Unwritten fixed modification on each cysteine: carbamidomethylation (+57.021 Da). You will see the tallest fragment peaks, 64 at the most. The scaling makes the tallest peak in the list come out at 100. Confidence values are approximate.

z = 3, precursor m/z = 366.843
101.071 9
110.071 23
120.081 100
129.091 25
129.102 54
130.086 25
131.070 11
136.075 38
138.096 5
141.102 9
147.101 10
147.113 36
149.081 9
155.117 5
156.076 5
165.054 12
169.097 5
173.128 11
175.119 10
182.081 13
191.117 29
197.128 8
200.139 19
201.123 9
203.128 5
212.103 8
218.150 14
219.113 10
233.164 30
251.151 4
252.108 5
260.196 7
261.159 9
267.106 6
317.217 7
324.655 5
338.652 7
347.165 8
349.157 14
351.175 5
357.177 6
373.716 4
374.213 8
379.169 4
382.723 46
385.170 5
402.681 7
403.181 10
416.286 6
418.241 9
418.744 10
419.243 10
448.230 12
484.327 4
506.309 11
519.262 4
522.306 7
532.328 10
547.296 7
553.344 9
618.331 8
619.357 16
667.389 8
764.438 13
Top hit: HQHICQLY
Reliability: 60%
Runners-up: something else [40%]
Annotation:
101.071 immonium Q
110.071 immonium H
136.075 immonium Y
182.081 y1
338.652 b5++
385.170 b3-H2O
402.681 b6++
403.181 b3

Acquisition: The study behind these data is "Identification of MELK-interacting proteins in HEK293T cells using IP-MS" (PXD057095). Sampled organism(s): Homo sapiens. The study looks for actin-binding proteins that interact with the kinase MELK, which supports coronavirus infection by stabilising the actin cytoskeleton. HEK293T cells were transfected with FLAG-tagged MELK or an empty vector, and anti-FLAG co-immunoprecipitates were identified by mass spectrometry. Experimental condition: strain: HEK293T; material: cell lysate; extract: anti-FLAG immunoprecipitate, 3×FLAG peptide eluate; time: 48 h after transfection. The protease here was trypsin. Data were collected with HCD fragmentation on Q Exactive HF.